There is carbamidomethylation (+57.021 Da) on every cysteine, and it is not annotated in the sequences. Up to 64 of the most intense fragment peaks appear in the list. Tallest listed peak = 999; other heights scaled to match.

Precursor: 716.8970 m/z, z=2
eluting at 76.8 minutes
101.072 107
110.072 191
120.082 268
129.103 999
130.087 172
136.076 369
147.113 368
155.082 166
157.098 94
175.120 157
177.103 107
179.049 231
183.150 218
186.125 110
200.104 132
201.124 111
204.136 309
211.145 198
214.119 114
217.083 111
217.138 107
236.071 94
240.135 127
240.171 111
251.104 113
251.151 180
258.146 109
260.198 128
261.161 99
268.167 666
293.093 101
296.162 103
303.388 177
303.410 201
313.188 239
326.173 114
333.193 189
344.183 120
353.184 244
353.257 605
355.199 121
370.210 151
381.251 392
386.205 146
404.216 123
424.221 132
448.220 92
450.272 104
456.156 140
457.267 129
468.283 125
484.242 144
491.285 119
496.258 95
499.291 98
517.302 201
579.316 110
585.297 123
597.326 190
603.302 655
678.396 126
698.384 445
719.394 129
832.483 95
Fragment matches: y1 +K = 147.113; y2 +G = 204.136; y5 +TSV = 491.285; y7 +LD = 719.394; y8 +I = 832.483; y11^2 +STH = 579.316; y1-18 = 129.103; y1-17 = 130.087; y2-18 = 186.125; immonium H = 110.072; immonium F = 120.082
First choice: KFSTHILDTSVGK
Reliability: 90%
PTMs: none
Calculated monoisotopic mass: 1431.7722 Da
Error: +5.1 ppm
Share of listed intensity explained: 23%
Backbone bonds with an ion: 6 of 12
Protein: 5-hydroxyisourate hydrolase (anon-AE003828.1, A1Z8C9)
Location: 5-17
Species: Drosophila melanogaster
Neutral mass: 1431.779 Da
Residues the ladder does not order: K1-F2, S3-H5, L7-D8, T9-V11

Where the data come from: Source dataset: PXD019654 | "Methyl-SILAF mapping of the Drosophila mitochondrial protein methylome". Taxon: Drosophila melanogaster. The study maps mitochondrial protein methylation in Drosophila larvae using stable isotope labelling of amino acids in flies (methyl-SILAF) on holidic food. These runs appear to test whether folate species contribute methyl groups to proteins: larvae were fed heavy-labelled serine and total lysates were compared with a background run. The protease here was trypsin. Method used for fragmentation: HCD.